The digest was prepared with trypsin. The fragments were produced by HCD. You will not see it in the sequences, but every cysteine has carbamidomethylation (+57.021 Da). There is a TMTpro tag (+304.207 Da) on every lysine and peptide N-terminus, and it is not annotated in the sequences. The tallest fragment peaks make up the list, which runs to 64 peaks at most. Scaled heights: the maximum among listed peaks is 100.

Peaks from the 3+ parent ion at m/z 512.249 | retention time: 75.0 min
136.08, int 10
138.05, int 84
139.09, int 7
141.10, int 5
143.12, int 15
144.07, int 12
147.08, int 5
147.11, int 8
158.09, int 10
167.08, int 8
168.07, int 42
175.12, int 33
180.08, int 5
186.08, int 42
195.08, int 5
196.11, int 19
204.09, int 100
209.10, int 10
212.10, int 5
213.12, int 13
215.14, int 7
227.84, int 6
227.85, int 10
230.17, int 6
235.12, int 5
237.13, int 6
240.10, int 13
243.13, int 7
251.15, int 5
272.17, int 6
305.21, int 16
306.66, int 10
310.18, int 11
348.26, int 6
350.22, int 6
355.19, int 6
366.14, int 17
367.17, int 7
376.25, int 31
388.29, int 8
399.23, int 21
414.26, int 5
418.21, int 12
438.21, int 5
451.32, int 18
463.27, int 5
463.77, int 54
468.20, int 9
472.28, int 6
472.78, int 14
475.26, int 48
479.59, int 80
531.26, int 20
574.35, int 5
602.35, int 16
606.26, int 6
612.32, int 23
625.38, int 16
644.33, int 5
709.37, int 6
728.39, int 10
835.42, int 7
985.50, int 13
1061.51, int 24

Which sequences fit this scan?
APEGS[Phospho]PHGGSVR [99%]

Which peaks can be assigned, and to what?
158.09: y1-17, 175.12: y1, 305.21: intact tag, 306.66: y6^2+, 348.26: a1, 355.19: y7^2+, 376.25: b1, 418.21: y9-98^2+, 475.26: y5, 479.59: p-98^3+, 531.26: y11-98^2+, 574.35: a3, 602.35: b3, 612.32: y6, 709.37: y7, 728.39: b5-98, 835.42: y9-98, 1061.51: y11-98

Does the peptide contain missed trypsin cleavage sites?
Zero.

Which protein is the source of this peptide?
Zinc finger protein 618 (ZNF618, Q5T7W0), residues 116 to 127.

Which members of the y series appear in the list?
y1, y5, y6 and y7.